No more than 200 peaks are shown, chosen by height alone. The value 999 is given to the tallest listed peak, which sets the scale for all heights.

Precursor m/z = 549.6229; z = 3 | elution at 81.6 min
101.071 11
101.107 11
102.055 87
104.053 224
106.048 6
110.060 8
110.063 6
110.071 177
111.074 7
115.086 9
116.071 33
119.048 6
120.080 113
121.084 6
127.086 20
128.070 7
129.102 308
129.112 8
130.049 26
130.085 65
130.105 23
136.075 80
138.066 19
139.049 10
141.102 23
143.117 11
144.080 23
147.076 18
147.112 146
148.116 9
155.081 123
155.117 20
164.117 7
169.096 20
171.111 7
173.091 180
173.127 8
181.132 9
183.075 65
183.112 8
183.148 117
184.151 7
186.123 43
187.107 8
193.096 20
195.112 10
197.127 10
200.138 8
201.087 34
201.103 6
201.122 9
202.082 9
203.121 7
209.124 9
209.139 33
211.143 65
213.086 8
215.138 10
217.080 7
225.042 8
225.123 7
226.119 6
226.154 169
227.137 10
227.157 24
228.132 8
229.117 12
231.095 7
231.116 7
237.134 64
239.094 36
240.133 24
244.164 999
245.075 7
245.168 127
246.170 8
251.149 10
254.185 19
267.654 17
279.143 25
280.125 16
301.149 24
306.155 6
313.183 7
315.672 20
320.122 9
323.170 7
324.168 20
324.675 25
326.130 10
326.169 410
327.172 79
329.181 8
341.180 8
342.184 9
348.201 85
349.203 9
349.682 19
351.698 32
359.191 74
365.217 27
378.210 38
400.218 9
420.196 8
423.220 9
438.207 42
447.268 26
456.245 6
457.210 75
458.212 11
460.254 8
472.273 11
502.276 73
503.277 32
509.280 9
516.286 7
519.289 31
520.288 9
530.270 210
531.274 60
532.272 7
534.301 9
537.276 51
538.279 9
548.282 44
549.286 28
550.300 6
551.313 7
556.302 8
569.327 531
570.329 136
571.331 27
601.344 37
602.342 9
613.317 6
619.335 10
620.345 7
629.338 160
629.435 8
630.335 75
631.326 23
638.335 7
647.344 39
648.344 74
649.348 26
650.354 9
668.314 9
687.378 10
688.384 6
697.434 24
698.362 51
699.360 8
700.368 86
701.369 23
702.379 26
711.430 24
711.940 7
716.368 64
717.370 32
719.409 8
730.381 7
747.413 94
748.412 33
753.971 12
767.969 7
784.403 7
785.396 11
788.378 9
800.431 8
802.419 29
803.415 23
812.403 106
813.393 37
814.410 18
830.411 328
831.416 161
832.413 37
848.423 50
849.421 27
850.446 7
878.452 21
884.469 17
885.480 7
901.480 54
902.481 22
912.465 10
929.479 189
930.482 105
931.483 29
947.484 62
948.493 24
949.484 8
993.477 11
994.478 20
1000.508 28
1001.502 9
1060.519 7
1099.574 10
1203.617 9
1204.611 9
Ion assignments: 244.16 -> y2 | 569.33 -> y5 | 326.17 -> int PLD | 830.41 -> b8-H2O | 129.10 -> y1-H2O | 104.05 -> imm M | 530.27 -> b5-H2O | 929.48 -> b9-H2O | 173.09 -> a2 | 110.07 -> imm H | 226.15 -> y2-H2O | 831.42 -> b8-H2O iso1 | 629.34 -> b6-H2O | 147.11 -> y1 | 570.33 -> y5 iso1 | 245.17 -> y2 iso1 | 183.15 -> int PI-CO | 930.48 -> b9-H2O iso1 | 102.06 -> a1 | 700.37 -> y6 | 348.20 -> int PIH | 327.17 -> int PLD iso1 | 457.21 -> int MPLD | 359.19 -> y3 | 648.34 -> int PIHVSN | 130.09 -> y1-NH3 | 183.08 -> b2-H2O | 211.14 -> int PI | 716.37 -> b7-H2O | 237.13 -> int HV | 947.48 -> b9 | 531.27 -> b5-H2O iso1 | 848.42 -> b8 | 438.21 -> int HVSN | 647.34 -> b6 | 832.41 -> b8-H2O iso2 | 201.09 -> b2 | 209.14 -> int HV-CO | 717.37 -> b7-H2O iso1 | 931.48 -> b9-H2O iso2 | 1000.51 -> y9 | 571.33 -> y5 iso2 | 849.42 -> b8 iso1 | 447.27 -> int PIHV | 649.35 -> int PIHVSN iso1 | 301.15 -> int VSN | 227.16 -> y2-H2O iso1 | 948.49 -> b9 iso1 | 701.37 -> y6 iso1 | 141.10 -> int AP-CO | 169.10 -> int AP | 280.13 -> b3-H2O | 229.12 -> int LD | 472.27 -> y4 | 458.21 -> int MPLD iso1 | 101.11 -> imm K | 1099.57 -> y10 | 251.15 -> int IH | 227.14 -> y2-NH3 | 349.20 -> int PIH iso1 | 342.18 -> int MPL | 202.08 -> int SN | 201.12 -> int LD-CO | 148.12 -> y1 iso1 | 423.22 -> int PLDP | 650.35 -> int PIHVSN iso2 | 400.22 -> y7++ | 534.30 -> int PIHVS | 187.11 -> int VS | 213.09 -> int DP | 341.18 -> y3-H2O | 246.17 -> y2 iso2 | 203.12 -> int VM-CO | 111.07 -> imm H iso1 | 1060.52 -> b10-H2O | 184.15 -> int PI-CO iso1 | 532.27 -> b5-H2O iso2 | 551.31 -> y5-H2O | 231.12 -> int VM
Suggested sequence: EAPIHVSNVMPLDPK (99%)
Calculated monoisotopic mass: 1645.8498 Da
Precursor mass error: -1.8 ppm
Cleavages seen: 10 of 14
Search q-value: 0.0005
Protein: Large ribosomal subunit protein uL24 (rplX, P0CI78)
Order not fixed by the main ion series: E1-A2, P3-H5, S7-N8

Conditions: Derived from Bacillus subtilis subsp. subtilis str. 168. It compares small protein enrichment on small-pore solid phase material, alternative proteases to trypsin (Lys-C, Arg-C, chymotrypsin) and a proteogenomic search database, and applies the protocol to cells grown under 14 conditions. Enzyme: trypsin. Method used for fragmentation: HCD.